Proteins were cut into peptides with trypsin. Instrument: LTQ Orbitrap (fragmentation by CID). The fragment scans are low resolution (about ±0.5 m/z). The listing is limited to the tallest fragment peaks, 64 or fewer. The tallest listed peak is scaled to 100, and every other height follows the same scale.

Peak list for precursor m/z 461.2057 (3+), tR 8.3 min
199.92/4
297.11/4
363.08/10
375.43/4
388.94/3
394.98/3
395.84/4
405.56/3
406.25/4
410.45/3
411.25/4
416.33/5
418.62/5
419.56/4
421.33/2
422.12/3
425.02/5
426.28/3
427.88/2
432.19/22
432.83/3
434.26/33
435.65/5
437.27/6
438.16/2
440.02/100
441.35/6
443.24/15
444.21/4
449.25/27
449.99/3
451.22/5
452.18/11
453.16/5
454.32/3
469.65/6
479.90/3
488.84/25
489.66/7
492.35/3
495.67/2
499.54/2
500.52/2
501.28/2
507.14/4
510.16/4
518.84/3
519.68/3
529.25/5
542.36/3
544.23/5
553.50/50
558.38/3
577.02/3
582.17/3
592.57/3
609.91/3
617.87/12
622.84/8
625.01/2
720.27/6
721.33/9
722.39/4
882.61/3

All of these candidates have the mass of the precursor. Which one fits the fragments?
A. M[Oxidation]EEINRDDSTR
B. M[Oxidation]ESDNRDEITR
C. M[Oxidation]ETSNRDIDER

M[Oxidation]EEINRDDSTR (A). Totals of matched b and y ions: 12 for A, 8 for B and 3 for C.

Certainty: 0.99
Identified fragments: 553.50 [y9++], 488.84 [y8++], 432.19 [y7++], 617.87 [y10++], 363.08 [y3+]